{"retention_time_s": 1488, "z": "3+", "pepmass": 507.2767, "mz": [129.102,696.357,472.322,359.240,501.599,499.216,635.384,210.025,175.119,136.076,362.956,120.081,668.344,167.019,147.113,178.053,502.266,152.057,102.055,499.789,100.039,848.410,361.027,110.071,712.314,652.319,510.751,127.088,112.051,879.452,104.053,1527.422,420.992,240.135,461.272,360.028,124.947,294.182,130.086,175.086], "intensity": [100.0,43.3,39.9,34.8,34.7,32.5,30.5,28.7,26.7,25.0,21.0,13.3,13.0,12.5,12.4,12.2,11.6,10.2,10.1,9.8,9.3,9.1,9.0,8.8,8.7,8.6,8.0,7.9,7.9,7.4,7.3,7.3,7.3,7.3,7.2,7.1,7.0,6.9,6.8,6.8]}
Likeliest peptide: KGPEKTDEYLLAR (firm)
Modified residues: none | Monoisotopic mass: 1518.8042 Da | Intensity explained: 38% | Protein: Disabled homolog 2 (DAB2, P98082) | Neutral mass: 1518.808 Da | Residues the ladder does not order: G2-T6, D7-E8, L11-A12
Interpreted peaks: {"102.055": "E immonium", "136.076": "Y immonium", "175.119": "y1", "359.240": "y3", "461.272": "internal YLLA", "472.322": "y4", "501.599": "precursor-NH3 3+", "635.384": "y5", "696.357": "y12 2+", "879.452": "y7"}

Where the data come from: Sample origin: Homo sapiens. Conditions of this sample: strain: HUVEC; material: endothelial cell lysate immunoprecipitate; genotype: p130Cas 15F mutant overexpression; treatment: VEGF; time: 10 min; extract: p130Cas IP; method: nanoLC-MS/MS Q Exactive, label-free DDA. The protein sample was treated with trypsin for digestion. Fragmentation mode: HCD.